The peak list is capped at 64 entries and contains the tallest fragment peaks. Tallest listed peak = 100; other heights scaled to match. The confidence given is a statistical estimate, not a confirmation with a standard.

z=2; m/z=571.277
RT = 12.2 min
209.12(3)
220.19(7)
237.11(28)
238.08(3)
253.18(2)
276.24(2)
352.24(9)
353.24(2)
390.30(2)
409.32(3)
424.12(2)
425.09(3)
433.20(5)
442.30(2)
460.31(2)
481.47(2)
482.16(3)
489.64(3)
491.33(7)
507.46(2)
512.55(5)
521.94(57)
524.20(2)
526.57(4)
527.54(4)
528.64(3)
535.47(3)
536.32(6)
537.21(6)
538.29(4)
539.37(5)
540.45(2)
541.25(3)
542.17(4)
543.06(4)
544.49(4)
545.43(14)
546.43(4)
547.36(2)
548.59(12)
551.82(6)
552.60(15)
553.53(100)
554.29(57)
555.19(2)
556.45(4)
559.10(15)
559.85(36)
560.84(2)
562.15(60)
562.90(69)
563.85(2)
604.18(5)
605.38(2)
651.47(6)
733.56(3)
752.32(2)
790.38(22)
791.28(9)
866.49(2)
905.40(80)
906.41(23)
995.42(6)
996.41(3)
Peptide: VHN(+0.98)GEITNEK, probability 0.99
Matched intensity: 43%
Cleavages seen: 9 of 9
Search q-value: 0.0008
Taxon: Butyrivibrio fibrisolvens
Peak identities:
  209.12 a2
  237.11 b2
  276.24 y2
  352.24 b3
  353.24 b3 isotope
  390.30 y3
  409.32 b4
  491.33 y4
  521.94 y9²⁺
  562.15 precursor-H2O²⁺
  604.18 y5
  651.47 b6
  752.32 b7
  790.38 y7
  791.28 y7 isotope
  866.49 b8
  905.40 y8
  906.41 y8 isotope
  995.42 b9
  996.41 b9 isotope

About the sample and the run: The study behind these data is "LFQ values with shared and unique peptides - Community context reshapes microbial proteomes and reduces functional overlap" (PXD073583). Sample conditions: medium: YCFA medium. Proteolytic enzyme: trypsin. Fragmentation used: CID. The fragment scans are low resolution (about ±0.5 m/z).